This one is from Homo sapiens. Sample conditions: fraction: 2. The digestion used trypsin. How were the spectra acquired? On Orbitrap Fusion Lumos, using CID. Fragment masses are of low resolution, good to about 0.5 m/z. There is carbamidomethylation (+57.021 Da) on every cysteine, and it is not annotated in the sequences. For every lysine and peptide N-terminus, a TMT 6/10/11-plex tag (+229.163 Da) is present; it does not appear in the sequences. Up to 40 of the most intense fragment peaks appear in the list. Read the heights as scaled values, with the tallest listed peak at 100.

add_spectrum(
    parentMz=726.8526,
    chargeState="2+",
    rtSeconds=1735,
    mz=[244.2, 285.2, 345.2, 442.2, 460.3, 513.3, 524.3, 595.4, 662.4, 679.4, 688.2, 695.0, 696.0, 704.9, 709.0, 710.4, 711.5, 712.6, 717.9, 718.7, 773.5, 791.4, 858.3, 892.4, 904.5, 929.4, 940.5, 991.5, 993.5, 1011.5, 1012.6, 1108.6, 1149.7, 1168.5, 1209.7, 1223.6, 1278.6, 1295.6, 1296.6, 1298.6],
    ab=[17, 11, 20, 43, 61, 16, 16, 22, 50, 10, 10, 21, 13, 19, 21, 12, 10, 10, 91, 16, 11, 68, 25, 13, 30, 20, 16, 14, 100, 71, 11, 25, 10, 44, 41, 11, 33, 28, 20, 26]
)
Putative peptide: DDTTELSSAER (0.99)
Modifications: only the fixed ones | Chemical formula: C55[13C]4H98N15[15N]O26 | Theoretical neutral mass: 1451.6943 Da | Share of listed intensity explained: 51% | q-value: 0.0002 | Residues the ladder does not order: E5-L6, S8-A9
Peak annotations: 345.2 is b1, 442.2 is b2-H2O, 460.3 is b2, 662.4 is y6 or b4, 717.9 is p-H2O++, 791.4 is y7, 892.4 is y8, 904.5 is b6, 991.5 is b7, 993.5 is y9, 1108.6 is y10, 1149.7 is b9, 1278.6 is b10